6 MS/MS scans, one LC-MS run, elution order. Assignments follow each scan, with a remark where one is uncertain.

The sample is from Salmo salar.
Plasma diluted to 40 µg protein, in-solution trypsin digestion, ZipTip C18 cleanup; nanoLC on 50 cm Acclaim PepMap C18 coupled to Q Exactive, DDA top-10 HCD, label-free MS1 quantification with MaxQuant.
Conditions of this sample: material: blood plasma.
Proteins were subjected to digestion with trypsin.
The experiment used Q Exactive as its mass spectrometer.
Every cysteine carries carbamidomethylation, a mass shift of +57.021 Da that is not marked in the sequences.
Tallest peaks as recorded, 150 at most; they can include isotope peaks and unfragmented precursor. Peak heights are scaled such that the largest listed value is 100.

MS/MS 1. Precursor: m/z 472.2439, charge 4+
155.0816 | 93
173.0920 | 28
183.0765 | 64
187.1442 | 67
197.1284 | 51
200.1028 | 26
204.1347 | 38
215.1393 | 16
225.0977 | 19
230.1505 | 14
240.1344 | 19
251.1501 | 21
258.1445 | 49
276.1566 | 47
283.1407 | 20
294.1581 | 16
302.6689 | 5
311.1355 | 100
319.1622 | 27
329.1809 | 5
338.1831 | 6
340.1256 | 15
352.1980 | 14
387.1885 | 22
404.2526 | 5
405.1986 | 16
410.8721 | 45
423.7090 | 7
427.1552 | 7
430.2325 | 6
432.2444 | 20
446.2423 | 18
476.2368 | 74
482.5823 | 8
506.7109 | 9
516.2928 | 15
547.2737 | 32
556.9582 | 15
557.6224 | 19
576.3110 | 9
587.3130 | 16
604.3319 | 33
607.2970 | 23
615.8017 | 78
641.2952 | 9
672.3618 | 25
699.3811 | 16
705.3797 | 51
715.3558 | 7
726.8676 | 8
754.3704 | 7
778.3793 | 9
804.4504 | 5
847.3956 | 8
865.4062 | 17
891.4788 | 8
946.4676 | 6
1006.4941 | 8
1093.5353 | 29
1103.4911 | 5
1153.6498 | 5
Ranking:
* EAQLTIHSDSVTKAEEK (near certain)
Taxon: Salmo salar
Observed mass: 1884.946 Da
Assignments: 276.1566 y2, 405.1986 y3, 476.2368 y4, 604.3319 y5, 302.6689 y5^2+, 705.3797 y6, 804.4504 y7, 891.4788 y8, 446.2423 y8^2+, 1093.5353 y10, 547.2737 y10^2+, 615.8017 y11^2+, 410.8721 y11^3+, 258.1445 y2-H2O, 387.1885 y3-H2O, 294.1581 y5-NH3^2+, 607.2970 y11-NH3^2+, 183.0765 b2-H2O, 311.1355 b3-H2O, 173.0920 a2, 187.1442 internal LT-CO, 197.1284 internal LT-H2O, 200.1028 internal AQ, 215.1393 internal LT, 225.0977 internal HS, 230.1505 internal TK, 251.1501 internal IH, 329.1809 internal KAE, 338.1831 internal IHS, 340.1256 internal HSD, 352.1980 internal TIH, 427.1552 internal HSDS, 430.2325 internal TKAE

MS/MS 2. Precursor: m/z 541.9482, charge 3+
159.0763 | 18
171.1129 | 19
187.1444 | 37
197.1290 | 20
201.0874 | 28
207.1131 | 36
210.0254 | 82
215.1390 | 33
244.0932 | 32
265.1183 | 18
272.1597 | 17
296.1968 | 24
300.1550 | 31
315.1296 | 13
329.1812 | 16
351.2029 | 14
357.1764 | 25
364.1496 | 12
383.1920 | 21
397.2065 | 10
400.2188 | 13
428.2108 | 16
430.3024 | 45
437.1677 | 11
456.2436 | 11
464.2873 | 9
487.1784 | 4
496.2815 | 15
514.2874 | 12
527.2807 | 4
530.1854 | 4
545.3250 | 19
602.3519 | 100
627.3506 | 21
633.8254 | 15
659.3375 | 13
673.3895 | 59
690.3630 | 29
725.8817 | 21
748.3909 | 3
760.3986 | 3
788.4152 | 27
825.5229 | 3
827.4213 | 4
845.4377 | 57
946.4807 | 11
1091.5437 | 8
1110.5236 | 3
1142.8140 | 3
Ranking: none found
Observed mass: 1622.823 Da

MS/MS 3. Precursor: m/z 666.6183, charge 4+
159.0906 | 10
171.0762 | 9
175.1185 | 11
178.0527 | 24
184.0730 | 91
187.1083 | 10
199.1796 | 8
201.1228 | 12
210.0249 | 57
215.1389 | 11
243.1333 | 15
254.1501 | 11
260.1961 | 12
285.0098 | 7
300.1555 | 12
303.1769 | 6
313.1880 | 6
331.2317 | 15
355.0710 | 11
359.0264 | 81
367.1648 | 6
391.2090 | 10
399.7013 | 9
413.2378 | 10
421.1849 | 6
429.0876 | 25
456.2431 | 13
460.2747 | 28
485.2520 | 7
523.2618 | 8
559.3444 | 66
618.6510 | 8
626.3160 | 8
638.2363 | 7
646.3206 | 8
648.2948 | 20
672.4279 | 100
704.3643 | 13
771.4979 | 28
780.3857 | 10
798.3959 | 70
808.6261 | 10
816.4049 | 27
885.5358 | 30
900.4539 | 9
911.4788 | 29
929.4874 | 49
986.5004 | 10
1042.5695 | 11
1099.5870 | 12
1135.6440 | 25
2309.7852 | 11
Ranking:
* LPGTSTSATLIGLTSGASYNVIVEALK (near certain)
Observed mass: 2662.444 Da
Assignments: 260.1961 y2, 331.2317 y3, 460.2747 y4, 559.3444 y5, 672.4279 y6, 771.4979 y7, 885.5358 y8, 1135.6440 y10, 456.2431 b5, 816.4049 b9, 929.4874 b10, 1042.5695 b11, 1099.5870 b12, 626.3160 b7-H2O, 798.3959 b9-H2O, 911.4788 b10-H2O, 215.1389 internal TL, 300.1555 internal VEA, 413.2378 internal IVEA

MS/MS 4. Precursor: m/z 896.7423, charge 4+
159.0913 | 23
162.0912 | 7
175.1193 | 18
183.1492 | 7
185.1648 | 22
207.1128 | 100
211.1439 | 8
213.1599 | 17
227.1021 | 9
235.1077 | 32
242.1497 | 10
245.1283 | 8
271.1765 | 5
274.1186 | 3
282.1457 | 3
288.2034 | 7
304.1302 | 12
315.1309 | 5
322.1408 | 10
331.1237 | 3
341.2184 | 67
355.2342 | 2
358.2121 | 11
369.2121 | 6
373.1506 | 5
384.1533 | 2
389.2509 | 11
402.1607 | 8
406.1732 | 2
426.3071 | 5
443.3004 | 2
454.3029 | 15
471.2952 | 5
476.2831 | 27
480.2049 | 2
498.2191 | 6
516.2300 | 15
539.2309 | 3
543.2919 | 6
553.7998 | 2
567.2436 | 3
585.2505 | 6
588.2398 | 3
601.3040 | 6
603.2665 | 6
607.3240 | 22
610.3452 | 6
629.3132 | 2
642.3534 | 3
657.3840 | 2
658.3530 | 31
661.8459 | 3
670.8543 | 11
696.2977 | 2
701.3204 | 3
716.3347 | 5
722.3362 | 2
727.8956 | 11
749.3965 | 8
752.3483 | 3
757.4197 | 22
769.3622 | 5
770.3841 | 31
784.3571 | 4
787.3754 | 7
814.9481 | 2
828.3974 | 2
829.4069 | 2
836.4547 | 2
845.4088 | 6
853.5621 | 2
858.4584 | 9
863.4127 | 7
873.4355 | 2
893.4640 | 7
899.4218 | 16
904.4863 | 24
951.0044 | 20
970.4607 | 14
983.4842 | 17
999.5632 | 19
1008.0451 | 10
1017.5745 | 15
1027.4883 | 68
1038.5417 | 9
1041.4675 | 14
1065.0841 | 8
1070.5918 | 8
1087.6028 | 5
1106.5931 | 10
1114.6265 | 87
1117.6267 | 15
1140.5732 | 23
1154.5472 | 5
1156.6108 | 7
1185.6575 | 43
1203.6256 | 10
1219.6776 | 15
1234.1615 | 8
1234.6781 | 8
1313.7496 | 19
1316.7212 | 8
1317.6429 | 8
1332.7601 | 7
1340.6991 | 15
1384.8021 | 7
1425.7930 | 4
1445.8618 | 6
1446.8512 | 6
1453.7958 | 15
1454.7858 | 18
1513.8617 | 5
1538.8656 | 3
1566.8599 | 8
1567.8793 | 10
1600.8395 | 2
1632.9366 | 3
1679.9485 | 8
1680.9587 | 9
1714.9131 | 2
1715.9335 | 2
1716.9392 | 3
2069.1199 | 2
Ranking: unknown
Observed mass: 3582.940 Da
A peptide near this m/z would explain some peaks: SFSSFSALRPFLIILWSDQAKAPLFVGRVTEP (4+, m/z 895.74): 235.1077 b2, 322.1408 b3, 658.3530 y6, 757.4197 y7, 904.4863 y8, 1017.5745 y9, 1114.6265 y10, 1185.6575 y11, 1313.7496 y12, 1340.6991 b12, 1384.8021 y13, 1566.8599 b14, 1679.9485 b15, 1714.9131 y16

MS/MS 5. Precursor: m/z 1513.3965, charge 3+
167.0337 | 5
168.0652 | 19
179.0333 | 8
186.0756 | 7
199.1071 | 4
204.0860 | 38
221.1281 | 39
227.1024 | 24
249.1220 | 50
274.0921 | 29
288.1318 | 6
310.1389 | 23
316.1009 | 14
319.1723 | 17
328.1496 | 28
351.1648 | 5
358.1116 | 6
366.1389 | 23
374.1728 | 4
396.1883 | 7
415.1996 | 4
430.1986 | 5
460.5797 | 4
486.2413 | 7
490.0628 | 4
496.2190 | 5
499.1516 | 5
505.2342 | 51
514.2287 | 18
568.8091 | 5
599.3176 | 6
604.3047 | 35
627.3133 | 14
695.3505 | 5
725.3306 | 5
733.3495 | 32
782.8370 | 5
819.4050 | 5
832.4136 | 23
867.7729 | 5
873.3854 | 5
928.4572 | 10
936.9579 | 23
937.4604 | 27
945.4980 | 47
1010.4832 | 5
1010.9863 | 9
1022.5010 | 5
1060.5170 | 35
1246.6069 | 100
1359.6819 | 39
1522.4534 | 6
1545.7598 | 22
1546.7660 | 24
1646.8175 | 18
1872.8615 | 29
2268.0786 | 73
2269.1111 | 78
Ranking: no confident match
Observed mass: 4537.168 Da

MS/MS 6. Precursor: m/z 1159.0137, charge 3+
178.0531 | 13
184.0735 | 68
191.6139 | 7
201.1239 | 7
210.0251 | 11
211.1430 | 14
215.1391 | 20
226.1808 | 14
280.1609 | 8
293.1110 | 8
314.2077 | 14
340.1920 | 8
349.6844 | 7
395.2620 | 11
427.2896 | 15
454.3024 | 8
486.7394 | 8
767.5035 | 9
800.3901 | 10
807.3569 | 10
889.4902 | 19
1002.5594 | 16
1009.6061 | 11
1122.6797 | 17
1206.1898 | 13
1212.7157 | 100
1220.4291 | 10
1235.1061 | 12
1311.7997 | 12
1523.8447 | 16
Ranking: no reliable match
Observed mass: 3474.019 Da